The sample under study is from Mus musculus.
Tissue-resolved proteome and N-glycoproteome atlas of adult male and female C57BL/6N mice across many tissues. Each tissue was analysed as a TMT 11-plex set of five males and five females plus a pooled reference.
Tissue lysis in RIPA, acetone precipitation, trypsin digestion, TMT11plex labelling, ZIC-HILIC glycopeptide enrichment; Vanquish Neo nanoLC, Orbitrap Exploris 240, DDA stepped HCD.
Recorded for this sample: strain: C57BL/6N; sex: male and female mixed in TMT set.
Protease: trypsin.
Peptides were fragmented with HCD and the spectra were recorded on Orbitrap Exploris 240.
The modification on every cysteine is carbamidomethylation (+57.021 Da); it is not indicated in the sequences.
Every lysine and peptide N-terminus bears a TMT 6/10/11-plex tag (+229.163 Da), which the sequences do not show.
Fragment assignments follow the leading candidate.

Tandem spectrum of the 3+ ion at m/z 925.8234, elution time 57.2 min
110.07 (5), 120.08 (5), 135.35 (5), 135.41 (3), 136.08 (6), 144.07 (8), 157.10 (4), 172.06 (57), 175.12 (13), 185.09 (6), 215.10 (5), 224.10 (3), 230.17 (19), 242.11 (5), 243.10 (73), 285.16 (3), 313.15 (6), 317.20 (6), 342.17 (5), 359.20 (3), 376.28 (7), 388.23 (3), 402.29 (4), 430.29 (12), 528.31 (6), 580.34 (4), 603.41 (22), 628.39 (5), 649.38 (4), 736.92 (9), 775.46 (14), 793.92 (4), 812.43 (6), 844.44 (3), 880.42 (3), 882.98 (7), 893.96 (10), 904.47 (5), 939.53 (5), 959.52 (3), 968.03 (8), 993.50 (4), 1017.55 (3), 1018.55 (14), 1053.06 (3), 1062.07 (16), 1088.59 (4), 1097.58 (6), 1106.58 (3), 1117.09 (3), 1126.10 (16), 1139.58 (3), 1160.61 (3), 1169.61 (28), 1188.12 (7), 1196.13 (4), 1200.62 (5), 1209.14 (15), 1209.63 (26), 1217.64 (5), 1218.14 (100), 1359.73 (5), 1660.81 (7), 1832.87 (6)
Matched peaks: y1 at 175.12; cleaved tag at 230.17; a1 at 317.20; b6++ at 528.31; b8++ at 649.38; b10++ at 793.92; b11++ at 844.44; y8 at 904.47; y9 at 1017.55; y10 at 1088.59
Proposed sequence: DKAPGQLECETAIAALNSCLR, probability 90%
Precursor error: +0.8 ppm; Cleavages seen: 7 of 20